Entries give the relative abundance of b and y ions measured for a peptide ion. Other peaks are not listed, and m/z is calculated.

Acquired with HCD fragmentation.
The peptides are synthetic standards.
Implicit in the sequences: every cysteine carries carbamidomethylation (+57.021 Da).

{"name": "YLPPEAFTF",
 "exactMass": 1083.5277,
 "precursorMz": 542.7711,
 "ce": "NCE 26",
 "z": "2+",
 "ions": [[166.086, 10000, "y(1)"], [267.134, 2366, "y(2)"], [277.155, 1611, "b(2)"], [671.340, 807, "b(6)"], [808.388, 3831, "y(7)"], [818.408, 2927, "b(7)"], [919.456, 2944, "b(8)"]]}

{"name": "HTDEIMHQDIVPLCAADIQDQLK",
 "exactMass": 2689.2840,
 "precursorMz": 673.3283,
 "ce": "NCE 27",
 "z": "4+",
 "ions": [[147.113, 648, "y(1)"], [440.540, 339, "b(11)³⁺"], [465.748, 298, "y(8)²⁺"], [472.891, 597, "b(12)³⁺"], [501.267, 325, "y(9)²⁺"], [503.282, 1168, "y(4)"], [554.230, 952, "b(9)²⁺"], [581.282, 1005, "y(10)²⁺"], [610.772, 3105, "b(10)²⁺"], [631.341, 2174, "y(5)"], [637.824, 268, "y(11)²⁺"], [655.335, 885, "y(17)³⁺"], [660.306, 10000, "b(11)²⁺"], [686.350, 453, "y(12)²⁺"], [708.832, 1057, "b(12)²⁺"], [744.425, 1075, "y(6)"], [765.375, 3213, "b(13)²⁺"], [845.390, 763, "b(14)²⁺"], [859.452, 3262, "y(7)"], [880.908, 529, "b(15)²⁺"], [916.427, 379, "b(16)²⁺"], [930.489, 2284, "y(8)"], [973.940, 665, "b(17)²⁺"], [1001.526, 1736, "y(9)"], [1161.557, 692, "y(10)"], [1319.605, 1181, "b(11)"]]}

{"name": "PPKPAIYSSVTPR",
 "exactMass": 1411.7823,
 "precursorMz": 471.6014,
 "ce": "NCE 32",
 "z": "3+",
 "ions": [[175.119, 732, "y(1)"], [195.113, 98, "b(2)"], [246.152, 162, "b(5)²⁺"], [272.172, 1584, "y(2)"], [302.694, 531, "b(6)²⁺"], [323.208, 1707, "b(3)"], [373.219, 3606, "y(3)"], [472.288, 3340, "y(4)"], [491.298, 1210, "b(5)"], [545.798, 438, "y(10)²⁺"], [559.320, 5898, "y(5)"], [604.382, 2198, "b(6)"], [646.352, 10000, "y(6)"], [658.372, 175, "y(12)²⁺"], [767.445, 417, "b(7)"], [809.415, 3638, "y(7)"], [922.499, 190, "y(8)"], [1090.589, 1152, "y(10)"]]}

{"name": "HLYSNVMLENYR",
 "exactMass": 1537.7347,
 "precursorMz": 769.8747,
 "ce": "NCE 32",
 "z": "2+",
 "ions": [[175.119, 444, "y(1)"], [251.150, 8501, "b(2)"], [338.182, 199, "y(2)"], [414.214, 1064, "b(3)"], [452.225, 800, "y(3)"], [501.246, 243, "b(4)"], [581.268, 596, "y(4)"], [615.289, 371, "b(5)"], [694.352, 724, "y(5)"], [714.357, 576, "b(6)"], [825.392, 1963, "y(6)"], [845.397, 284, "b(7)"], [924.461, 873, "y(7)"], [958.482, 202, "b(8)"], [1038.504, 1102, "y(8)"], [1087.524, 181, "b(9)"], [1125.536, 3552, "y(9)"], [1288.599, 10000, "y(10)"], [1401.683, 2136, "y(11)"]]}

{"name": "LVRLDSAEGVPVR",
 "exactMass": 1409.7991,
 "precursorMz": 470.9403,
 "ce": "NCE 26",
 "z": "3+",
 "ions": [[175.119, 561, "y(1)"], [186.124, 2412, "y(3)²⁺"], [213.160, 177, "b(2)"], [235.658, 148, "y(4)²⁺"], [274.187, 272, "y(2)"], [299.190, 99, "b(5)²⁺"], [342.706, 339, "b(6)²⁺"], [369.261, 172, "b(3)"], [371.240, 10000, "y(3)"], [378.224, 341, "b(7)²⁺"], [407.725, 68, "y(8)²⁺"], [442.745, 527, "b(8)²⁺"], [470.309, 737, "y(4)"], [471.256, 1013, "b(9)²⁺"], [482.345, 74, "b(4)"], [520.790, 75, "b(10)²⁺"], [527.330, 5254, "y(5)"], [597.372, 623, "b(5)"], [599.831, 499, "y(11)²⁺"], [649.365, 307, "y(12)²⁺"], [656.373, 2251, "y(6)"], [684.404, 1544, "b(6)"], [755.441, 2964, "b(7)"], [814.442, 85, "y(8)"], [884.484, 615, "b(8)"], [941.505, 3660, "b(9)"], [1040.573, 374, "b(10)"]]}

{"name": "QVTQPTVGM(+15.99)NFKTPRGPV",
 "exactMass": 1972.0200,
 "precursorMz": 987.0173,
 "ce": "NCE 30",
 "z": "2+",
 "ions": [[228.134, 5571, "b(2)"], [329.182, 3887, "b(3)"], [457.241, 2886, "b(4)"], [525.314, 10000, "y(5)"], [610.316, 816, "y(11)²⁺"], [626.362, 5278, "y(6)"], [659.850, 685, "y(12)²⁺"], [710.374, 670, "y(13)²⁺"], [758.901, 7109, "y(14)²⁺"], [873.454, 2539, "y(16)²⁺"], [901.525, 741, "y(8)"], [922.988, 606, "y(17)²⁺"], [1015.568, 1354, "y(9)"], [1219.625, 3816, "y(11)"], [1318.694, 919, "y(12)"], [1448.720, 619, "b(13)"], [1516.794, 6177, "y(14)"], [1745.900, 679, "y(16)"]]}

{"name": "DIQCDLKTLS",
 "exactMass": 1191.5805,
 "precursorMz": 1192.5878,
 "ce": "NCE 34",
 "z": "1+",
 "ions": [[219.134, 195, "y(2)"], [229.118, 4133, "b(2)"], [320.182, 370, "y(3)"], [357.177, 9985, "b(3)"], [448.277, 6191, "y(4)"], [517.208, 4858, "b(4)"], [561.361, 1963, "y(5)"], [632.234, 10000, "b(5)"], [676.388, 476, "y(6)"], [745.319, 4199, "b(6)"], [836.418, 1028, "y(7)"], [873.413, 858, "b(7)"], [964.477, 363, "y(8)"], [974.461, 7046, "b(8)"], [1077.561, 312, "y(9)"], [1087.545, 2268, "b(9)"]]}